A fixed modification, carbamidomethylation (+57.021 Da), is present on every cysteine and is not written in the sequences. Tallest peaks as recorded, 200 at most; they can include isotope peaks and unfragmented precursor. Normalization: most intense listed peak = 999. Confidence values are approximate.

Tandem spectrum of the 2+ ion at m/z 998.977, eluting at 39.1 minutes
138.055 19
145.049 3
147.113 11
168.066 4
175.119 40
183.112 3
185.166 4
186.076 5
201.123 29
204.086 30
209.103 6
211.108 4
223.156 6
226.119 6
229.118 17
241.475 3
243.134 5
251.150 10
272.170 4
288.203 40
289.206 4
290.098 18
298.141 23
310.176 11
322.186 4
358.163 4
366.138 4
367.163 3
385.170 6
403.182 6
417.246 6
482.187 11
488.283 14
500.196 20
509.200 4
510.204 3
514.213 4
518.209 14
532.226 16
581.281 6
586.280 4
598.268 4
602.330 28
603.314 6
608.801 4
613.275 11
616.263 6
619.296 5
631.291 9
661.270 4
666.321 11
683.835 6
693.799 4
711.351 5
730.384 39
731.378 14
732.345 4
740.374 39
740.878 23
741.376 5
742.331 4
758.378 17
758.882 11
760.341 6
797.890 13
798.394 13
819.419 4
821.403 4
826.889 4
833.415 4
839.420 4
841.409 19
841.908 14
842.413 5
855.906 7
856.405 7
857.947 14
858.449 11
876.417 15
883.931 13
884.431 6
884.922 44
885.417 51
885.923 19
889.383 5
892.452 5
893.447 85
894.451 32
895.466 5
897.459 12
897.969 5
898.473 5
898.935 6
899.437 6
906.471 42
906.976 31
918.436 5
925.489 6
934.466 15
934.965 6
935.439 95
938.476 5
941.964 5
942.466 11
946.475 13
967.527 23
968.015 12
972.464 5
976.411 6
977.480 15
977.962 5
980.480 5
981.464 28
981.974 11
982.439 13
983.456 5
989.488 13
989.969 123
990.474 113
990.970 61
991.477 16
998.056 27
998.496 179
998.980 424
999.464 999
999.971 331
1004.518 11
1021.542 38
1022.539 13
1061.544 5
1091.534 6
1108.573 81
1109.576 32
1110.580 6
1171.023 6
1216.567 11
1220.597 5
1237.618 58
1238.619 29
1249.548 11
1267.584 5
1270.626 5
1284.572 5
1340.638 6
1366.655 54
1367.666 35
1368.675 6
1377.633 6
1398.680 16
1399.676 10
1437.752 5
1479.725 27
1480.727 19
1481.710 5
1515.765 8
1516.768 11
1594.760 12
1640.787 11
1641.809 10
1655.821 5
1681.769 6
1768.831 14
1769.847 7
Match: EVSSDLEESKYQNAELR (99%)
Modified residues: none | Elemental formula: C83H133N23O34 | Theoretical neutral mass: 1995.9385 Da | Share of listed intensity explained: 43% | Bonds covered: 15 of 16 | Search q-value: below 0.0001
Assignments: [(175.12, "y1"), (201.12, "a2"), (211.11, "b2-H2O"), (229.12, "b2"), (243.13, "int LE"), (288.20, "y2"), (289.21, "y2 M+1"), (290.10, "int SSD"), (298.14, "b3-H2O"), (358.16, "int DLE"), (385.17, "b4-H2O"), (403.18, "b4"), (417.25, "y3"), (488.28, "y4"), (500.20, "b5-H2O"), (518.21, "b5"), (602.33, "y5"), (631.29, "b6"), (683.84, "y11^2"), (730.38, "y6"), (731.38, "y12-H2O^2"), (732.35, "a7"), (740.37, "y12^2"), (740.88, "y12^2 M+1"), (741.38, "y12^2 M+2"), (742.33, "b7-H2O"), (760.34, "b7"), (797.89, "y13^2"), (798.39, "y13^2 M+1"), (841.41, "y14^2"), (841.91, "y14^2 M+1"), (842.41, "y14^2 M+2"), (876.42, "y7-NH3"), (884.92, "y15^2"), (885.42, "y15^2 M+1"), (885.92, "y15^2 M+2"), (889.38, "b8"), (893.45, "y7"), (894.45, "y7 M+1"), (976.41, "b9"), (989.97, "parent-H2O^2"), (990.47, "parent-H2O^2 M+1"), (990.97, "parent-H2O^2 M+2"), (991.48, "parent-H2O^2 M+3"), (998.98, "parent^2"), (1004.52, "y8-NH3"), (1021.54, "y8"), (1022.54, "y8 M+1"), (1108.57, "y9"), (1109.58, "y9 M+1"), (1110.58, "y9 M+2"), (1220.60, "y10-NH3"), (1237.62, "y10"), (1238.62, "y10 M+1"), (1249.55, "b11-H2O"), (1366.66, "y11"), (1367.67, "y11 M+1"), (1368.68, "y11 M+2"), (1594.76, "y13"), (1768.83, "y15"), (1769.85, "y15 M+1")]

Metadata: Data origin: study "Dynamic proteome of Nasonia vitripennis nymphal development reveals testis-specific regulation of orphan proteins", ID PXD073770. The sample derives from Nasonia vitripennis. The proteins were cleaved with trypsin. MS/MS acquired on Q Exactive HF.